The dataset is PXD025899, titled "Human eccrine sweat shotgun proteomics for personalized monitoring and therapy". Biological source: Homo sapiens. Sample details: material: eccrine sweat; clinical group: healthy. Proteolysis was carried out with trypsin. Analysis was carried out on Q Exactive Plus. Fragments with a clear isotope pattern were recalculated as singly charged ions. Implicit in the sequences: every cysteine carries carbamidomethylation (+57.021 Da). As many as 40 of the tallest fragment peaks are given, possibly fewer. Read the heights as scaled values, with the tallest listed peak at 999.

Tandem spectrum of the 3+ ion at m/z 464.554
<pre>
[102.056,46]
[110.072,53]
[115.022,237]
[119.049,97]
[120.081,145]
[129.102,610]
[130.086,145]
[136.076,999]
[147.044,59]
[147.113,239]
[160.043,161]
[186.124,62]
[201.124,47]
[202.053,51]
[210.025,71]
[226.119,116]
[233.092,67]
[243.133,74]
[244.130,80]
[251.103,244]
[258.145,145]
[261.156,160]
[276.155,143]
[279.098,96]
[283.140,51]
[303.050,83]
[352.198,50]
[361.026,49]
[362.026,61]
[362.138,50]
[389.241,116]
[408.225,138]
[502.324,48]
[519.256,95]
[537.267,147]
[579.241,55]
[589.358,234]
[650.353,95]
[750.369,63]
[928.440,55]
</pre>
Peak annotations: y(1) 147.113, y(2) 261.156, y(3) 408.225, y(4) 537.267, y(5) 650.353, y(7) 928.440, b(2) 279.098, b(5) 579.241, y(1)-H2O 129.102, y(1)-NH3 130.086, y(2)-NH3 244.130, y(4)-H2O 519.256, a(2) 251.103, internal-GK 186.124, internal-IE 243.133, imm(E) 102.056, imm(F) 120.081, imm(Y) 136.076
Putative IDs:
1. YDGKDYIEFNK, probability 0.99
PTMs: none | Calculated monoisotopic mass: 1390.6405 Da | Bonds covered: 8 of 10 | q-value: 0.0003 | Protein's organism: Homo sapiens | Precursor neutral mass: 1390.640 Da | Residues whose order the peaks leave open: Y1-D2, G3-K4